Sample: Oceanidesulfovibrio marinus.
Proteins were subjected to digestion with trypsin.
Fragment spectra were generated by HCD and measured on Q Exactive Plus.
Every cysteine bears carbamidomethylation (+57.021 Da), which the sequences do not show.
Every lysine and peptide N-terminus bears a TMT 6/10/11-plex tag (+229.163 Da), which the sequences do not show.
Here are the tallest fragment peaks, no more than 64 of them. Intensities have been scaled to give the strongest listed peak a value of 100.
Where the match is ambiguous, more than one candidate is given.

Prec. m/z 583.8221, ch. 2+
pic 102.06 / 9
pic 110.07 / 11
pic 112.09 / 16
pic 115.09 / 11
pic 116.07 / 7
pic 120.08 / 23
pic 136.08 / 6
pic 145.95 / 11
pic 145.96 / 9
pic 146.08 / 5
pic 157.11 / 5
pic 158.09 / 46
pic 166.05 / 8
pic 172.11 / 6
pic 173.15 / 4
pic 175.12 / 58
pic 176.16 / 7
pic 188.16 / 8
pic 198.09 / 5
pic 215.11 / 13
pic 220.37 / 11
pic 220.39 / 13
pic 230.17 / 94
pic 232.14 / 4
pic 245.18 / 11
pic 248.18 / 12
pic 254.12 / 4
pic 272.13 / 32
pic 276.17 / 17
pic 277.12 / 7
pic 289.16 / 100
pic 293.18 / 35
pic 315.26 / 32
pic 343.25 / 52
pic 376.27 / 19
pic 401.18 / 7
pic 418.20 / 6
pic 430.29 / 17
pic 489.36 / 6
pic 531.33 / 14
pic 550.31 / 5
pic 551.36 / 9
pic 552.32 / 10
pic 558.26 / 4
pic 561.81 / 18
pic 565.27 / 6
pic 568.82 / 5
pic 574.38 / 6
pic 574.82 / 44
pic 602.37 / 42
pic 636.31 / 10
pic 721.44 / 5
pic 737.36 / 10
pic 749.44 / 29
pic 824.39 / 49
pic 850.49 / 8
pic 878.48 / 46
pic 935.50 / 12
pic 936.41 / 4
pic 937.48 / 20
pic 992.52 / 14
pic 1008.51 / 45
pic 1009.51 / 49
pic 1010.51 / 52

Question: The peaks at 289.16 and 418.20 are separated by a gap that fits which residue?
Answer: It works out to 129.04, which fits glutamate (E) (residue mass 129.04).

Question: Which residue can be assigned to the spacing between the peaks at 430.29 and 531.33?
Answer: The residue mass of threonine (T) is 101.05, which matches the gap of 101.04.

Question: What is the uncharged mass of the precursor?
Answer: (m/z − 1.00728) × 2 = 1165.630 Da.

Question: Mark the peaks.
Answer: 175.12 y1+ +R, 232.14 y2+ +G, 289.16 y3+ +G, 418.20 y4+ +E, 565.27 y5+ +F, 636.31 y6+ +A, 737.36 y7+ +T, 824.39 y8+ +S, 343.25 b1+ +L, 430.29 b2+ +S, 531.33 b3+ +T, 602.37 b4+ +A, 749.44 b5+ +F, 878.48 b6+ +E, 935.50 b7+ +G, 992.52 b8+ +G, 157.11 y1-H2O+, 158.09 y1-NH3+, 215.11 y2-NH3+, 272.13 y3-NH3+, 401.18 y4-NH3+, 315.26 a1+, 574.38 a4+, 721.44 a5+, 850.49 a6+, 574.82 parent-H2O++, 277.12 FE internal, 102.06 immonium E, 112.09 immonium R-NH3, 120.08 immonium F, 230.17 intact tag

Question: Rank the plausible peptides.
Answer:
1. LSTAFEGGR	confident

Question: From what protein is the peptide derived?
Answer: Ribose 5-phosphate isomerase B (rpiB, A0A6P1ZMN2), residues 131 to 139.

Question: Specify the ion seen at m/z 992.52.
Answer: The identity of the m/z 992.52 peak is b8+: the first 8 residues (LSTAFEGG), charge 1+.